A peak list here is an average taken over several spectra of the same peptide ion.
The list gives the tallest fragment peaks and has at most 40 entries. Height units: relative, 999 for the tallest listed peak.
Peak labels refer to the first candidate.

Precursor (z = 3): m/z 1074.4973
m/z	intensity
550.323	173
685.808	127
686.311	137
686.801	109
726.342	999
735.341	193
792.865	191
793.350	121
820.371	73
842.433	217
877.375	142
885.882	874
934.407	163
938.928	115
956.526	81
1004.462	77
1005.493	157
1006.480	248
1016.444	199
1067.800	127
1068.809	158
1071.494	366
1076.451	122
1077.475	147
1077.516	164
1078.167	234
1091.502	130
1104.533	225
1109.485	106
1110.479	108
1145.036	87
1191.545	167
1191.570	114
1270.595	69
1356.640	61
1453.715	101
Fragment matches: y4 = 550.323; b13(2+) = 685.808; b13(2+) 13C = 686.311; y10(2+) = 726.342; b14(2+) = 735.341; b15(2+) = 792.865; y6 = 842.433; b17(2+) = 885.882; b9 = 934.407; y7 = 1005.493; prec-17(3+) = 1068.809; y8 = 1191.570
Peptide: MTESSVLDAHVAEVDGEPYWYYEYLVR
Reliability: 90%
Modified residues: none
Molecular formula: C147H209N33O47S
Monoisotopic mass: 3220.4699 Da
Share of listed intensity explained: 51%
Cleavages seen: 9 of 26
Order not shown by the fragments: M1-A9, H10-E13, G16-E17, P18-Y19, Y22-E23, Y24-R27

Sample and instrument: The sample material stems from Zea mays. How were the ions fragmented? By CID.